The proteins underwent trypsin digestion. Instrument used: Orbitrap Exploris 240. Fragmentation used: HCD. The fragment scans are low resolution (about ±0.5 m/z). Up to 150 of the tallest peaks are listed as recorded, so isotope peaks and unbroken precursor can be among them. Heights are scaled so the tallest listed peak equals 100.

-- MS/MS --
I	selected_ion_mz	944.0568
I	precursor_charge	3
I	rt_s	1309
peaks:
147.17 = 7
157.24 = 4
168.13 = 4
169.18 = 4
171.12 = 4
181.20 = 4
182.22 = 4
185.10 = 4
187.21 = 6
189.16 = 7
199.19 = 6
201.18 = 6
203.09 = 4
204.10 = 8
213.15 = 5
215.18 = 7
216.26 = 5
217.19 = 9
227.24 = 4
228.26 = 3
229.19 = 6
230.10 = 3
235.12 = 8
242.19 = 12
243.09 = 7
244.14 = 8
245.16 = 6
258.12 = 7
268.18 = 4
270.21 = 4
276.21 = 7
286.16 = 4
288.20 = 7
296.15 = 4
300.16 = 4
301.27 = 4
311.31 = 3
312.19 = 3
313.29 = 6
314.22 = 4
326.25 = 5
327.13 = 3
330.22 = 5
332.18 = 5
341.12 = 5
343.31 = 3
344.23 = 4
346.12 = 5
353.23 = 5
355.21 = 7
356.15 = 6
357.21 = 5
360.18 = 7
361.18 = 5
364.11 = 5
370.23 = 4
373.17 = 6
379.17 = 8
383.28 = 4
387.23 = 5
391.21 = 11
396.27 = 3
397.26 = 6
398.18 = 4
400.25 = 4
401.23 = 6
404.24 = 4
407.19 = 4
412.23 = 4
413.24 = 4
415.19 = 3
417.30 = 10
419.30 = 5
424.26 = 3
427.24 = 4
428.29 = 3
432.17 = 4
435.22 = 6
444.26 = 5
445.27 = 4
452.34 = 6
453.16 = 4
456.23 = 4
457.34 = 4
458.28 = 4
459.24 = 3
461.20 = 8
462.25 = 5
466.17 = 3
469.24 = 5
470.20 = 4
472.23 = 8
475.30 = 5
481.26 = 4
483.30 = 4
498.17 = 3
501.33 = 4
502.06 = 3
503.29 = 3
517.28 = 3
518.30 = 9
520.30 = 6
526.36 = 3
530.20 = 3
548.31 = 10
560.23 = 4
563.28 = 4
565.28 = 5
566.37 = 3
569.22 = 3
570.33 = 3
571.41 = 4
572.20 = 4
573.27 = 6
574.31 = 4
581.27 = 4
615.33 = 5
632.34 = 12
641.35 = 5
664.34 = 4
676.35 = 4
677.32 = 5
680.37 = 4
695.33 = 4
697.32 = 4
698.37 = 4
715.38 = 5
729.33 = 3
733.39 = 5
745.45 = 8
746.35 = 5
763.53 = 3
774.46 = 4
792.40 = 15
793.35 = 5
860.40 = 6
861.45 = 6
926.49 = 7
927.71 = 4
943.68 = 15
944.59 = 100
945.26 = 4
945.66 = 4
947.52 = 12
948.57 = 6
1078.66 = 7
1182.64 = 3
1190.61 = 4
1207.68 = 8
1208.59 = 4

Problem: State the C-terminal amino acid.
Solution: Lysine, symbol K.

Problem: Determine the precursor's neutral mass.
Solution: The calculation (m/z − 1.00728) × 3 returns 2829.149 Da.

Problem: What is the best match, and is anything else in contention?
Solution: STSDVNEPM(+15.99)DTSEDVEMSDINNQEK [95%]

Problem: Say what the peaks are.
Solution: y1 = 147.17, b2-H2O = 171.12, b2 = 189.16, b4 = 391.21, y3 = 404.24, y4-NH3 = 501.33, y4 = 518.30, y5 = 632.34, b7 = 733.39, y6 = 745.45, y6+i = 746.35, y7 = 860.40, y8 = 947.52, y8+i = 948.57, y9 = 1078.66, y10 = 1207.68, y10+i = 1208.59

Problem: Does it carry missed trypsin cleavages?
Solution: The peptide contains none.